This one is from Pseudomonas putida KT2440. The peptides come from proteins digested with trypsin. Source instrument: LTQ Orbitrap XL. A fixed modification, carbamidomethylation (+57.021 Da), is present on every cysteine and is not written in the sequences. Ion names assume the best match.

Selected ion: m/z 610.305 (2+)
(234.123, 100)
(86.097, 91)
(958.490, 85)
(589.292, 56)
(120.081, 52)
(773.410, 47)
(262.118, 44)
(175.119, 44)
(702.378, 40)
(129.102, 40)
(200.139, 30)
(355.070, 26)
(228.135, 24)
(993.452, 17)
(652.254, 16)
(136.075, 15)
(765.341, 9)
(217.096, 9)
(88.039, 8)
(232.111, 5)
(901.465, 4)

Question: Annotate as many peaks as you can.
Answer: 175.119: y1 +R; 589.292: y5; 702.378: y6 +L; 773.410: y7 +A; 901.465: y8 +Q; 958.490: y9 +G; 262.118: b2 +NF; 234.123: a2; 86.097: imm L/I; 88.039: imm D; 120.081: imm F

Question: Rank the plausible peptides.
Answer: NFGQALGELDR - confident, 99%

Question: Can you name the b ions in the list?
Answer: b2.

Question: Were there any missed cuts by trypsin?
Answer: None present.

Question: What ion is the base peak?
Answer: m/z 234.123 represents a2, namely the first 2 residues (NF), charge 1+, minus CO.

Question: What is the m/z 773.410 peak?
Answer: At m/z 773.410: y7, corresponding to the last 7 residues (ALGELDR), charge 1+.